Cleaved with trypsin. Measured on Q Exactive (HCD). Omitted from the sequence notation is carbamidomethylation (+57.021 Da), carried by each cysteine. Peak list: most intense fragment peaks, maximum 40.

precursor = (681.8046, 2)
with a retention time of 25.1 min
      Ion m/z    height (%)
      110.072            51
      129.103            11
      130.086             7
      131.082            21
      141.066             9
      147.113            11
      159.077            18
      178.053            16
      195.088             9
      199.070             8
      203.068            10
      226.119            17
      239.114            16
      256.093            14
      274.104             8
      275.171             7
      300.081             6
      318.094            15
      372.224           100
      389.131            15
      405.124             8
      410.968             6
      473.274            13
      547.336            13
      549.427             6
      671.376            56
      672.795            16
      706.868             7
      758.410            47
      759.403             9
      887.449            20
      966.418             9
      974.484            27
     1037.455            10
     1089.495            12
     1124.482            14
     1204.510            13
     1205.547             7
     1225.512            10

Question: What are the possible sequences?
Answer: {"ASDDSESPTTPQK": "confident"}

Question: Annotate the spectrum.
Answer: 129.103 [y1-H2O], 130.086 [y1-NH3], 131.082 [a2], 141.066 [b2-H2O], 147.113 [y1], 159.077 [b2], 203.068 [int(SD)], 226.119 [int(PQ)], 256.093 [b3-H2O], 274.104 [b3], 275.171 [y2], 300.081 [int(SDD-H2O)], 318.094 [int(SDD)], 372.224 [y3], 389.131 [b4], 405.124 [int(SDDS)], 473.274 [y4], 671.376 [y6], 672.795 [prec-H2O 2+], 758.410 [y7], 887.449 [y8], 974.484 [y9], 1089.495 [y10]

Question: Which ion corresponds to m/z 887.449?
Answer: The peak at m/z 887.449 comes from y8, that is, the last 8 residues (ESPTTPQK), charge 1+.

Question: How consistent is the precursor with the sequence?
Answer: Using the theoretical m/z of 681.8046, one obtains an error of 0.0 ppm.

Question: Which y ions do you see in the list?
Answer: y1, y2, y3, y4, y6, y7, y8, y9 and y10.

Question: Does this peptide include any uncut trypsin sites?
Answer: Zero.